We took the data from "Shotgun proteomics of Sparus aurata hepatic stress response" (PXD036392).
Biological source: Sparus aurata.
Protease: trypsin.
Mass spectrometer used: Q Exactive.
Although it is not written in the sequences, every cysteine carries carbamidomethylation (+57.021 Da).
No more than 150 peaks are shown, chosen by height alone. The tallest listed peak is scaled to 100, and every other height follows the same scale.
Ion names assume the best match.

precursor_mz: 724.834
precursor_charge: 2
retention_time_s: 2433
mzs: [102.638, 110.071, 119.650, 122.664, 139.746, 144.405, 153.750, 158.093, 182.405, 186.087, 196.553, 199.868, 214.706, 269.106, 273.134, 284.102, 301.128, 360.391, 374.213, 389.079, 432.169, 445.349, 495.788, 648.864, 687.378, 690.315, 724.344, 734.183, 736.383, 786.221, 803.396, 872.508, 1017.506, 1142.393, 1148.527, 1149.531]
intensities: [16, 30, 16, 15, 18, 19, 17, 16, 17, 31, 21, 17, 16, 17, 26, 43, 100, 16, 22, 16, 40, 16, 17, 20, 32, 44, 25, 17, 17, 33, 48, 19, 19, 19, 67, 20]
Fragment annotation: 374.213 -> y3 +AQR, 690.315 -> y7, 803.396 -> y8 +I, 1017.506 -> y10 +VD, 1148.527 -> y11 +M, 301.128 -> b2 +YH, 432.169 -> b3 +M, 158.093 -> y1-NH3, 273.134 -> a2, 269.106 -> int. HM, 110.071 -> immonium H, 1149.531 -> y11+i
Top hit: YHMVDIGGSDAQR
Estimated probability: 0.90
Modified residues: none
Elemental formula: C60H93N19O21S
Intensity explained: 47%
Bond coverage: 5 of 12
Organism: Sparus aurata
Measured neutral mass: 1447.653 Da
Residues the ladder does not order: Y1-H2, V4-D5, G7-D10, A11-R13